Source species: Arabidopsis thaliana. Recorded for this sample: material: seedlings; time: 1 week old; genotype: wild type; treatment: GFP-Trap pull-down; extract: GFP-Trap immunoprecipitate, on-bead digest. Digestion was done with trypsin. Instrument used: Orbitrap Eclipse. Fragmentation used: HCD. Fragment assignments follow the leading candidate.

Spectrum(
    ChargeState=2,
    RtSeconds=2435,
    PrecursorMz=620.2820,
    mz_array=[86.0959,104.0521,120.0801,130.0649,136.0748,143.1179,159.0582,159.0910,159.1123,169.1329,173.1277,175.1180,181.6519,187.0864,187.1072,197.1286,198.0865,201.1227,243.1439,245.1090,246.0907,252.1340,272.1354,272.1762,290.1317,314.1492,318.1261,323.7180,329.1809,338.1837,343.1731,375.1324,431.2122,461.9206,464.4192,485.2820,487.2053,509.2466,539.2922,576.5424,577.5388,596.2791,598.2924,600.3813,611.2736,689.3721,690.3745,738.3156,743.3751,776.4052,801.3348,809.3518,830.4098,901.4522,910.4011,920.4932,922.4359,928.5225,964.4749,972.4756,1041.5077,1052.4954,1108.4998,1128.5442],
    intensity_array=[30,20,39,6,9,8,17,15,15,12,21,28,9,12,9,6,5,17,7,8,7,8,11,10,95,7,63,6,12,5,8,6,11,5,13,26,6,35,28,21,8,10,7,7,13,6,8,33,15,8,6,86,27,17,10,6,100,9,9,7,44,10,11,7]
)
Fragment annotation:
175.12: y(1) +R
338.18: y(2) +Y
509.25: y(4) +GN
738.32: y(6) +ND
809.35: y(7) +A
922.44: y(8) +L
318.13: b(2) +MW
431.21: b(3) +L
290.13: a(2)
611.27: prec-H2O++
86.10: immonium L/I
104.05: immonium M
136.07: immonium Y
159.09: immonium W
Likeliest peptide: MWLANDGNYR
Confidence: 0.99
PTMs: none; Molecular formula: C54H78N16O16S; Theoretical neutral mass: 1238.5502 Da; Matched intensity: 48%; Bonds covered: 6 of 9; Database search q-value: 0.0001; Protein's organism: Arabidopsis thaliana; Measured neutral mass: 1238.549 Da; Order not shown by the fragments: M1-W2, N5-D6, G7-N8